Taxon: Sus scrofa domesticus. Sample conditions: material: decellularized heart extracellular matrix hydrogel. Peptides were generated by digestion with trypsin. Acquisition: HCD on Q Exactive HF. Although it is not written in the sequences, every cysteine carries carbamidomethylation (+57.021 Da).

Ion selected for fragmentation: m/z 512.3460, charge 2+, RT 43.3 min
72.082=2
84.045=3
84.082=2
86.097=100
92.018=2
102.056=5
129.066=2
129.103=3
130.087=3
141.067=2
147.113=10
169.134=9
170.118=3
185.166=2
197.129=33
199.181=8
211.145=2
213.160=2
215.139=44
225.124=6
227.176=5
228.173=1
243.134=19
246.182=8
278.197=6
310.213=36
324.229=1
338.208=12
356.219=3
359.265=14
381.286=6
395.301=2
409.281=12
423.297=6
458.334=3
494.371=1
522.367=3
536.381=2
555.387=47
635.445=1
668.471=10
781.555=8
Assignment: ELLLPVLVK
Confidence in the match: almost certain
Modified residues: none; Theoretical neutral mass: 1022.6740 Da; Precursor error: +3.4 ppm; Intensity explained: 95%; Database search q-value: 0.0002
Explained peaks: 72.082 [Imm-V], 84.045 [Imm-E-18], 84.082 [Imm-K-17], 86.097 [Imm-L/I], 102.056 [a1], 129.103 [y1-18], 130.087 [y1-17], 147.113 [y1], 169.134 [PV-28 internal], 185.166 [VL-28 internal], 197.129 [PV internal], 199.181 [LL-28 internal], 211.145 [LP internal], 213.160 [VL internal], 215.139 [a2], 225.124 [b2-18], 227.176 [LL internal], 243.134 [b2], 246.182 [y2], 278.197 [y5^2], 310.213 [LPV internal], 324.229 [LLP internal], 338.208 [b3-18], 356.219 [b3], 359.265 [y3], 409.281 [PVLV internal], 423.297 [LLPV internal], 458.334 [y4], 555.387 [y5], 668.471 [y6], 781.555 [y7]